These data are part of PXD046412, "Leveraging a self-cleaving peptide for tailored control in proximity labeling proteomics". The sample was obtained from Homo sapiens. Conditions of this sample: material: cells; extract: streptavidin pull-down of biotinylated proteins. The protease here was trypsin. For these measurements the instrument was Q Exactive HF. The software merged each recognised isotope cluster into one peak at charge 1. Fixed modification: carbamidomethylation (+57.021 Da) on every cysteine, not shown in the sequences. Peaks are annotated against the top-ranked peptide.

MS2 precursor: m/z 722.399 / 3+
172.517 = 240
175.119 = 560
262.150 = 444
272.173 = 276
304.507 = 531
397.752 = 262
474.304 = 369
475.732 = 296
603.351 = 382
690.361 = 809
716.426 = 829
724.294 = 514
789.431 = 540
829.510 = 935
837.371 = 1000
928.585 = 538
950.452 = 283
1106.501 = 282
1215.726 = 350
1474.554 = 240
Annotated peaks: {"y1": 175.119, "y2": 262.150, "y4": 474.304, "y5": 603.351, "y6": 716.426, "y7": 829.510, "y8": 928.585, "y11": 1215.726, "b6": 724.294, "b7": 837.371, "b8": 950.452, "b8^2+": 475.732, "b10-18": 1106.501}
Leading candidate: HDLEDNLLSSLVILEVLSR, probability 0.99
Chemical formula: C95H161N25O32 | Bonds covered: 10 of 18 | Source protein: Sperm-associated antigen 5 (SPAG5, Q96R06) | Residues: 432-450